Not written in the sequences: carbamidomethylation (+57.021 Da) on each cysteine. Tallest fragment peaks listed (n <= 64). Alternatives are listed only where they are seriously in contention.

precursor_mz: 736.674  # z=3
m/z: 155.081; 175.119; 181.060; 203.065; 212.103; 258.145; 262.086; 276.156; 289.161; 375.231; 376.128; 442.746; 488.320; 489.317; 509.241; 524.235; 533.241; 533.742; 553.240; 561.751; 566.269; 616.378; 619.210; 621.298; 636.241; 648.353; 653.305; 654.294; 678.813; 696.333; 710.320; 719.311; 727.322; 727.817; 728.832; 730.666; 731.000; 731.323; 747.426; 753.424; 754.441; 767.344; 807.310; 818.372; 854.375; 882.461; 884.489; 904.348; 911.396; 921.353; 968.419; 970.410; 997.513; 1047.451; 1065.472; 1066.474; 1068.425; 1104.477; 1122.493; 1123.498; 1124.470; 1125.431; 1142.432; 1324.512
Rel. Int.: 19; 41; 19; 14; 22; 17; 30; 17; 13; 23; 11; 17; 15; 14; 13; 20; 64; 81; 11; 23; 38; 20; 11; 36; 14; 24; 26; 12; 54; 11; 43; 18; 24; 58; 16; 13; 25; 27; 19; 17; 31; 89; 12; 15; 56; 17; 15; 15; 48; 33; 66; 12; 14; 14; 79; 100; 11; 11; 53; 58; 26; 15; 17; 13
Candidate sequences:
1. SDENKENSFSADHVTTAVEK [highly likely, 90%]
Modified residues: none
Chemical formula: C91H142N26O38
Calculated mass: 2206.9978 Da
Share of listed intensity explained: 12%
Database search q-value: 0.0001
Source protein: Microtubule-associated protein 9 (MAP9, Q49MG5)
Location: 282-301
Protein's organism: Homo sapiens
Annotation: b2 203.065, y2-H2O 258.145, y2 276.156, y3 375.231, y8^2+ 442.746, y6 648.353, y13^2+ 696.333, p-H2O^3+ 730.666, p-NH3^3+ 731.000, y7 747.426, y8 884.489, b8 904.348, b12 1324.512

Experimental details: The sample analysed here came from Homo sapiens. Experimental condition: material: cells; extract: anti-Flag immunoprecipitation. Proteolysis was carried out with trypsin. Precursors were fragmented using HCD; instrument: Q Exactive HF.